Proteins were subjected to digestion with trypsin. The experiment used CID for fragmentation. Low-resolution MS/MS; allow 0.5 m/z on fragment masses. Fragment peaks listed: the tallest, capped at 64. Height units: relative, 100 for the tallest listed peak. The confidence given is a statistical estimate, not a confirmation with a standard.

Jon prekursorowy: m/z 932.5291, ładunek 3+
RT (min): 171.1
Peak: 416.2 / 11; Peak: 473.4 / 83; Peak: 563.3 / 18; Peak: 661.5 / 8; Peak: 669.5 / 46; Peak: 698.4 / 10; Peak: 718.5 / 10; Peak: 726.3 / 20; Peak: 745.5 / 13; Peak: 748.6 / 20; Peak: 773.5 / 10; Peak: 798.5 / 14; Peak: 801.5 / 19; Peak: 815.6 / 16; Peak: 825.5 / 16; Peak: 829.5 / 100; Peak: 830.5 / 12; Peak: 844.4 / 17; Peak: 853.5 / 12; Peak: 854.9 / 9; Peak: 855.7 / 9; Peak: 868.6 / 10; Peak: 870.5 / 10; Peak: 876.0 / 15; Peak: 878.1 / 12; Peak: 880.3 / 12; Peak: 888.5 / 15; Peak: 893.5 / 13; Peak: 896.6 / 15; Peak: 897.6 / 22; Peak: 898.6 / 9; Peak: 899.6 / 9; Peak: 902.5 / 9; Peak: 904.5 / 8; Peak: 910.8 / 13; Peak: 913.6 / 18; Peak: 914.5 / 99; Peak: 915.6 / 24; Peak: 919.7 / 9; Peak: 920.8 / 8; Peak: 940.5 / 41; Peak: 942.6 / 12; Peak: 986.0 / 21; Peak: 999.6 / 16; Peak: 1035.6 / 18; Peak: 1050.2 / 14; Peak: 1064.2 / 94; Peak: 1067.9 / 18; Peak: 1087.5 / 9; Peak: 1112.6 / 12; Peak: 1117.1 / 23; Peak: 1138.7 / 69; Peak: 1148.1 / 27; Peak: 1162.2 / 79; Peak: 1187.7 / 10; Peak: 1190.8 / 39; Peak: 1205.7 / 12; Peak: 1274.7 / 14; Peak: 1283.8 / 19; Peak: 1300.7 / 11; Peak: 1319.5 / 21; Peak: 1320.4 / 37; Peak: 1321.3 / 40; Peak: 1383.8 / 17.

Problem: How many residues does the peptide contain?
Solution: It contains 19 residues.

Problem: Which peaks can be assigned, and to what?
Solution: 473.4 is y2; 669.5 is y4; 798.5 is y5; 942.6 is y7; 1138.7 is y9; 748.6 is y10++; 986.0 is y15++; 1035.6 is y16++; 1117.1 is y17++; 1190.8 is y18++; 416.2 is b1; 563.3 is b2; 726.3 is b3; 825.5 is b4; 940.5 is b5; 1087.5 is b6; 1300.7 is b9; 829.5 is b10++; 878.1 is b11++; 999.6 is b14++; 1064.2 is b15++; 1112.6 is b16++; 1162.2 is b17++; 698.4 is a3

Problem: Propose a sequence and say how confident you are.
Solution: [+229.1629]-WFYVDFGGVK[+229.1629]PVGSEPVPK[+229.1629]
Est. probability: 0.99